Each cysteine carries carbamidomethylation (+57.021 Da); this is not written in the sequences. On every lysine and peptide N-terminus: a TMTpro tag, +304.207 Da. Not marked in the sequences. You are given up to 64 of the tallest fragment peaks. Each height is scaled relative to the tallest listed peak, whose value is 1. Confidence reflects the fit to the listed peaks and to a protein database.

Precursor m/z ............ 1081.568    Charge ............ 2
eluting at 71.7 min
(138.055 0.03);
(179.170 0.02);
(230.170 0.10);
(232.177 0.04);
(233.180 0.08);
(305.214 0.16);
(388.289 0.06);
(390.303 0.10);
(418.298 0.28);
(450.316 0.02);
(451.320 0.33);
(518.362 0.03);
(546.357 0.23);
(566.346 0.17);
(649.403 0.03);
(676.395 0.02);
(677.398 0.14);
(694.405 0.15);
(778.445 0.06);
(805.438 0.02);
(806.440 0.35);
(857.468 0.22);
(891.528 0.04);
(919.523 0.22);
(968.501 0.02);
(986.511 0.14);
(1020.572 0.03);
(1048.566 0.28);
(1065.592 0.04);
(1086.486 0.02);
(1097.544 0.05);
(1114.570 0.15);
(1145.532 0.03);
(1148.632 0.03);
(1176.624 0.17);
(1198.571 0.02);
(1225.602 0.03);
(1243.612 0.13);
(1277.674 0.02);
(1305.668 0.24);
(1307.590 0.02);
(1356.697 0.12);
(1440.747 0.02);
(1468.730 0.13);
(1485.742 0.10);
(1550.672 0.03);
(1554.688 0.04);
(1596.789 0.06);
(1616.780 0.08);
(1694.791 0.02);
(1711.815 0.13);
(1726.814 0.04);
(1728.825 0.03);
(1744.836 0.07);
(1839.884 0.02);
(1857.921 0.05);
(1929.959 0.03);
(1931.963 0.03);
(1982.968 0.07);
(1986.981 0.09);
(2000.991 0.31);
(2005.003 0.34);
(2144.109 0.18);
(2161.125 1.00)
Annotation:
451.320 y1
566.346 y2
694.405 y3
857.468 y4
986.511 y5
1114.570 y6
1243.612 y7
1356.697 y8
1485.742 y9
1616.780 y10
1744.836 y11
418.298 b1
546.357 b2
677.398 b3
806.440 b4
919.523 b5
1048.566 b6
1176.624 b7
1305.668 b8
1468.730 b9
1596.789 b10
1711.815 b11
676.395 y3-H2O
968.501 y5-H2O
1097.544 y6-NH3
1225.602 y7-H2O
1726.814 y11-H2O
1694.791 b11-NH3
390.303 a1
518.362 a2
649.403 a3
778.445 a4
891.528 a5
1020.572 a6
1148.632 a7
1277.674 a8
305.214 intact tag
Top hit: LQMELEQEYQDK
Reliability: secure
Next best: none in contention
PTMs: only the fixed ones | Molecular formula: C82[13C]14H154N18[15N]4O31S | Monoisotopic mass: 2161.1222 Da | Share of listed intensity explained: 63% | Backbone bonds with an ion: 11 of 11 | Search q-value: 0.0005 | Taxon: Rattus norvegicus | Order not shown by the fragments: none

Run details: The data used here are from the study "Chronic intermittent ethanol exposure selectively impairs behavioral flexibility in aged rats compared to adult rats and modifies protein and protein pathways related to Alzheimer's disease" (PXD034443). Sampled organism(s): Rattus norvegicus. Conditions of this sample: material: hippocampus; time: aged (70 weeks old at start); tmt mix: ethanol gavage and water gavage rats; fraction: 19. Proteolysis: trypsin. The data come from Q Exactive HF.